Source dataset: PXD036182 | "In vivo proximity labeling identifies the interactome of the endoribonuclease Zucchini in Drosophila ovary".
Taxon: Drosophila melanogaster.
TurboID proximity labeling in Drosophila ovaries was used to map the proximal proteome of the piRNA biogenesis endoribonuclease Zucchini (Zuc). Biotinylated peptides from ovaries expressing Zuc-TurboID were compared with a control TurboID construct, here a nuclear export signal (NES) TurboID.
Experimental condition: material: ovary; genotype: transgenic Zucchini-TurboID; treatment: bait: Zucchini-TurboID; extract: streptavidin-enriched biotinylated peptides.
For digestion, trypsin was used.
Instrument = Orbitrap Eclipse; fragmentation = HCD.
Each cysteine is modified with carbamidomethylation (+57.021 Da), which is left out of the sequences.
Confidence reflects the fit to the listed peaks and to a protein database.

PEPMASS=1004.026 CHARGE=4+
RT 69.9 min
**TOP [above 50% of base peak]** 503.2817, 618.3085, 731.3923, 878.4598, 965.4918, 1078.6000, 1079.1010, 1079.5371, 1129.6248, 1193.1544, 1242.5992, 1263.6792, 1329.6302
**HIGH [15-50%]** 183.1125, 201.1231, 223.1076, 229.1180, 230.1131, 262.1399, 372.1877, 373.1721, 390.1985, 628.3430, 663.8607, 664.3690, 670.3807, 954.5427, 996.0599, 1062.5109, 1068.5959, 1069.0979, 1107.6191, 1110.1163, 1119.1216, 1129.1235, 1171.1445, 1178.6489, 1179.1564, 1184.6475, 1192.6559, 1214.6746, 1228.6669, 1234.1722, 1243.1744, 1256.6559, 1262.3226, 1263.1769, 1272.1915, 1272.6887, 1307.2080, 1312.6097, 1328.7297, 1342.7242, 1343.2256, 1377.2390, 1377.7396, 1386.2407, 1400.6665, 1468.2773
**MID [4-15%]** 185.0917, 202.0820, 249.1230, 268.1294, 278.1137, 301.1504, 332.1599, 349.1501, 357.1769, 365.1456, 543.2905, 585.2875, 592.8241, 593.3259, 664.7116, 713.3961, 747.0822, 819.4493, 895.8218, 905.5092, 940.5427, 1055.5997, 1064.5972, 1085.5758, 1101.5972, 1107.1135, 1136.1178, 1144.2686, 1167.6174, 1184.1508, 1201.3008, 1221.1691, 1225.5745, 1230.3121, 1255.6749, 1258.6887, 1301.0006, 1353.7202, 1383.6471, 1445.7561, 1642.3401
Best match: IDPSTAQIRPYAVAAVLRNVTFTQASYNSFIDLQDK
Assignment confidence: 0.90
Close rivals: none
Mods: none
Molecular formula: C180H282N48O56
Calculated mass: 4012.0694 Da
Matched intensity: 61%
Backbone bonds with an ion: 17 of 35
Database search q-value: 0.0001
Protein: Phenylalanine--tRNA ligase beta subunit (beta-PheRS, Q9VCA5)
Location: 110-145
Protein's organism: Drosophila melanogaster
Precursor neutral mass: 4012.075 Da
Fragment matches:
* 262.14 = y2
* 390.20 = y3
* 503.28 = y4
* 618.31 = y5
* 731.39 = y6
* 878.46 = y7
* 965.49 = y8
* 1079.54 = y9
* 1242.60 = y10
* 1329.63 = y11
* 1400.67 = y12
* 1262.32 = y34+++
* 229.12 = b2
* 585.29 = b6
* 1068.60 = b20++
* 1119.12 = b21++
* 1192.66 = b22++
* 1243.17 = b23++
* 1307.21 = b24++
* 1342.72 = b25++
* 1386.24 = b26++
* 372.19 = y3-H2O
* 373.17 = y3-NH3
* 1062.51 = y9-NH3
* 1225.57 = y10-NH3
* 1312.61 = y11-NH3
* 1383.65 = y12-NH3
* 1110.12 = b21-H2O++
* 1184.15 = b22-NH3++
* 1234.17 = b23-H2O++
* 1377.24 = b26-H2O++
* 1377.74 = b26-NH3++
* 201.12 = a2
* 185.09 = int PS
* 202.08 = int NS
* 230.11 = int TQ
* 249.12 = int TF
* 278.11 = int YN
* 301.15 = int TAQ
* 332.16 = int PYA
* 349.15 = int NSF
* 357.18 = int DLQ
* 365.15 = int SYN
* 1069.10 = b20++ isotope
* 1184.65 = b22-NH3++ isotope
* 1193.15 = b22++ isotope
* 1343.23 = b25++ isotope